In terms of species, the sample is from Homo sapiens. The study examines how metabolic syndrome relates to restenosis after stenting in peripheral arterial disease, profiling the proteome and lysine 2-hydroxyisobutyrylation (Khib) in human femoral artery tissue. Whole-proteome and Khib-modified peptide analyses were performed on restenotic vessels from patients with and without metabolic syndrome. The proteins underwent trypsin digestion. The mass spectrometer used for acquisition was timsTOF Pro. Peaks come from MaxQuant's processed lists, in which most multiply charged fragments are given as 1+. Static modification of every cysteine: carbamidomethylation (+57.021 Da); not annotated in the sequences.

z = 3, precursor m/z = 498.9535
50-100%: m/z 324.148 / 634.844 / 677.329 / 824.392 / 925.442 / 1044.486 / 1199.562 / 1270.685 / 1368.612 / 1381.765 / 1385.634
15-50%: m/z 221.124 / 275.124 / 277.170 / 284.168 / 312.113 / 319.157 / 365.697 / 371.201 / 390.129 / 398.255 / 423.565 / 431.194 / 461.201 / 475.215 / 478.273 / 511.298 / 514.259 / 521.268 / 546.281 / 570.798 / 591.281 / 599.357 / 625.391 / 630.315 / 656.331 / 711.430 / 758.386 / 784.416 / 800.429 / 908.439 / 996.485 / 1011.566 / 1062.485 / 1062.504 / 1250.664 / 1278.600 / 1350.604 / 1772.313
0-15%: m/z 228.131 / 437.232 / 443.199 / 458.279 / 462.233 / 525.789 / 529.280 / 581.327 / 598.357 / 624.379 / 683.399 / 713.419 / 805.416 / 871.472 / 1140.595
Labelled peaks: 284.168: y2, 511.298: y4, 624.379: y5, 784.416: y6, 1140.595: y9, 570.798: y9²⁺, 634.844: y10²⁺, 423.565: y10³⁺, 1381.765: y11, 598.357: b5, 711.430: b6, 871.472: b7, 1250.664: y10-H2O, 581.327: b5-NH3
Candidates, best first:
1. LLKENLCLNLHK, probability 99%
PTMs: only the fixed ones; Theoretical neutral mass: 1493.8388 Da; Precursor mass error: -0.1 ppm; Share of listed intensity explained: 23%; Protein: Apolipoprotein B-100 (APOB, P04114); Protein's organism: Homo sapiens; Precursor neutral mass: 1493.839 Da; Residues the ladder does not order: E4-N5, N9-L10, H11-K12